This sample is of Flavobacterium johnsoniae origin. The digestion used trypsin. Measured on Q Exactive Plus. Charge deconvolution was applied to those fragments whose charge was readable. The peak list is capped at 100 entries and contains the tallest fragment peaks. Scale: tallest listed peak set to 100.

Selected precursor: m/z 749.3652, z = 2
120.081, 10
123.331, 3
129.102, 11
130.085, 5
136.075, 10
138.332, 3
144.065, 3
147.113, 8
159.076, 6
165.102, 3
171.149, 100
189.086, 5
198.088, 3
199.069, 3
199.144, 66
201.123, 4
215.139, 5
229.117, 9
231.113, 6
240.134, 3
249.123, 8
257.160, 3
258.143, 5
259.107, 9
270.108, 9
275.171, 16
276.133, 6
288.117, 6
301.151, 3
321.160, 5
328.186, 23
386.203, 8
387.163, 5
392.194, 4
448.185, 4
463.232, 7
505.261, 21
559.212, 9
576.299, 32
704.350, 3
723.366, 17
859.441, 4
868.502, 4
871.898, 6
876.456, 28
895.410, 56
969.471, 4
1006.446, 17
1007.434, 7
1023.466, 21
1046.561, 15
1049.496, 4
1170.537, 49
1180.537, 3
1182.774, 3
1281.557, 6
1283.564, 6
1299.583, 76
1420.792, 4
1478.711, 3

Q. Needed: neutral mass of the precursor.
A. Evaluating 2 × (m/z − 1.00728) gives 1496.716 Da.

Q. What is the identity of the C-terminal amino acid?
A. Lysine (K)

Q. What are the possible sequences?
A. {"VVEFQD(+57.02)FATEQK": "90%"}

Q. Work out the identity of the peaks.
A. 120.08: immonium F, 129.10: y1-H2O, 130.09: y1-NH3, 147.11: y1, 171.15: a2, 199.14: b2, 201.12: int. VE-CO, 229.12: int. VE, 257.16: y2-H2O, 258.14: y2-NH3, 275.17: y2, 276.13: int. FQ, 328.19: b3, 386.20: y3-H2O, 448.19: int. FQD(+57.02), 505.26: y4, 576.30: y5, 723.37: y6, 895.41: y7, 1006.45: y8-NH3, 1023.47: y8, 1170.54: y9, 1299.58: y10

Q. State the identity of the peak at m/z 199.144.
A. mz=199.144; ion=b2; description=the first 2 residues (VV), charge 1+

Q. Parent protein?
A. Large ribosomal subunit protein uL3 (rplC, A5FMY1), residues 79 to 90.

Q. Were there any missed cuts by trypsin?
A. No site was missed.